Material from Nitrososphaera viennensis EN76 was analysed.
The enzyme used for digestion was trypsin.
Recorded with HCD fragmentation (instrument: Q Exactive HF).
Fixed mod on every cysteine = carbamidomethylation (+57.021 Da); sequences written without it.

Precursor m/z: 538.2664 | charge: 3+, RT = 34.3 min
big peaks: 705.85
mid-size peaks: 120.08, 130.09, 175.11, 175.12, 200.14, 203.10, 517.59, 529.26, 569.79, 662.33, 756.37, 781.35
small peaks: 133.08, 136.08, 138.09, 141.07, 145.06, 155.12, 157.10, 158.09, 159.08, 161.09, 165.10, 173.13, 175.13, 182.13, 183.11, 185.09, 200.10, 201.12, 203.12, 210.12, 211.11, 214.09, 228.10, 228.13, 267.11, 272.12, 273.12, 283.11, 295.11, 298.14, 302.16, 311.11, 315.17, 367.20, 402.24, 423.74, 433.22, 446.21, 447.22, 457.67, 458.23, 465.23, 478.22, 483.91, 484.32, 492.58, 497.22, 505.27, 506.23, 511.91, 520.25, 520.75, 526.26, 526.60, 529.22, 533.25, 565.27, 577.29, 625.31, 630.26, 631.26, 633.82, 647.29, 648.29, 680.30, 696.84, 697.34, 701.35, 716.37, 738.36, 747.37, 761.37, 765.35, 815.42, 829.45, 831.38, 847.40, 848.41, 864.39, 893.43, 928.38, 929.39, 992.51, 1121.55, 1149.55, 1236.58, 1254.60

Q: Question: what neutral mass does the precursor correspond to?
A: That works out to 1611.777 Da: (m/z − 1.00728) × 3.

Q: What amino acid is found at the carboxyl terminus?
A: Arginine, R.

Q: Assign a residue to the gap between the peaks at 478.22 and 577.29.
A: The gap amounts to 99.07; the matching residue is valine (V) at residue mass 99.07.

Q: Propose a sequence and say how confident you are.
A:
1) TTSGQEYIRVTSDR (confidence 99%)

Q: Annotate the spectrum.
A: Y immonium at 136.08 | SG internal at 145.06 | y1-NH3 at 158.09 | VT-CO internal at 173.13 | a2 at 175.11 | y1 at 175.12 | VT-H2O internal at 183.11 | b2-H2O at 185.09 | VT internal at 201.12 | b2 at 203.10 | b3-H2O at 272.12 | y2-NH3 at 273.12 | y6++ at 367.20 | y7++ at 423.74 | y4 at 478.22 | y8++ at 505.27 | y9++ at 569.79 | y5 at 577.29 | y10-NH3++ at 625.31 | y10++ at 633.82 | b12++ at 662.33 | y12-H2O++ at 696.84 | y12++ at 705.85 | y6-NH3 at 716.37 | y13-H2O++ at 747.37 | y13++ at 756.37 | y7-NH3 at 829.45 | y8-NH3 at 992.51 | y9-NH3 at 1121.55

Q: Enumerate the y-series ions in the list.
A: y1, y4, y5, y6, y7, y8, y9, y10, y12 and y13.

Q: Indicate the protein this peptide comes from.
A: Uncharacterized protein (NVIE_016740, A0A060HS03), residues 868 to 881.

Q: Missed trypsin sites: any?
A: Yes, 1: after R9.

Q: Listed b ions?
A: b2 and b12.